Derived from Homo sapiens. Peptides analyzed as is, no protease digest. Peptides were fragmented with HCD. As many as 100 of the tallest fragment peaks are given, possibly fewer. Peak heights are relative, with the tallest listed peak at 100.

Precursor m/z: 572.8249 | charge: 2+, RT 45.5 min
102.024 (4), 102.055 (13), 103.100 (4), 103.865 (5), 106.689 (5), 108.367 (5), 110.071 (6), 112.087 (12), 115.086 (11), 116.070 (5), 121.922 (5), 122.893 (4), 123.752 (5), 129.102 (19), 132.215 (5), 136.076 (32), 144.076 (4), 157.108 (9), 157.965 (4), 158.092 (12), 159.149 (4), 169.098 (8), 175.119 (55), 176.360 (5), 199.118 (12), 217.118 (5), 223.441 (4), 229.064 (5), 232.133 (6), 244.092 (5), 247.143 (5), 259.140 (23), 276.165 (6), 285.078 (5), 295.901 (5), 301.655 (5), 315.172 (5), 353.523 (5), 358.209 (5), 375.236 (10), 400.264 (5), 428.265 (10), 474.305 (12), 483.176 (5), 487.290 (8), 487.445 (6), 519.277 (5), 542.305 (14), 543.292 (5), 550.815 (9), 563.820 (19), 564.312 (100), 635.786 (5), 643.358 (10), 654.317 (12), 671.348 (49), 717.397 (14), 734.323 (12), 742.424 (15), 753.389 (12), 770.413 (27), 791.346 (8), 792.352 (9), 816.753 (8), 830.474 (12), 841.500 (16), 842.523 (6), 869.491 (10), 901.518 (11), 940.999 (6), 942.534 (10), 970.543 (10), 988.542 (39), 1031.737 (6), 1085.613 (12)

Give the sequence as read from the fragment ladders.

The neutral mass is 1143.635 Da for the 2+ precursor at m/z 572.8249.

From the C-terminus, the y series, with water plus one proton (19.018) as its origin:
y1 175.119: +156.101 = R
y2 276.165: +101.046 = T
y3 375.236: +99.071 = V
y4 474.305: +99.069 = V
y6 717.397: +243.092 = perhaps D + Q, or E + N, or G + W (order unknown)
y7 830.474: +113.077 = L/I
y8 901.518: +71.044 = A
y9 988.542: +87.024 = S
Difference between MH+ and the last y ion: 156.10 = R

With a proton (1.007) as the starting point, the b ladder from the N-terminus reads:
b? 315.172: +314.165 = perhaps K + W (order unknown)
b? 428.265: +113.093 = L/I
b? 542.305: +114.040 = N
b? 671.348: +129.043 = E
b? 770.413: +99.065 = V
b? 869.491: +99.078 = V
b? 970.543: +101.052 = T
From the end of the b ladder to the whole peptide (MH+, less water): 156.09 = R

Matched peptide: RSAINEVVTR. Calculated mass: 1143.636 Da. These steps cannot tell L from I.

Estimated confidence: 99%
Explained peaks:
| m/z | ion |
|---|---|
| 564.312 | precursor-17^2 |
| 175.119 | y1 |
| 671.348 | b6 |
| 988.542 | y9 |
| 770.413 | b7 |
| 259.140 | y2-17 |
| 563.820 | precursor-18^2 |
| 742.424 | a7 |
| 542.305 | b5 |
| 717.397 | y6 |
| 102.055 | immonium E |
| 654.317 | b6-17 |
| 158.092 | y1-17 |
| 753.389 | b7-17 |
| 474.305 | y4 |
| 830.474 | y7 |
| 112.087 | immonium R-17 |
| 901.518 | y8 |
| 970.543 | b9 |
| 643.358 | a6 |
| 428.265 | b4 |
| 942.534 | a9 |
| 869.491 | b8 |
| 375.236 | y3 |
| 157.108 | y1-18 |
| 276.165 | y2 |
| 358.209 | y3-17 |
| 244.092 | int. NE |
| 315.172 | b3 |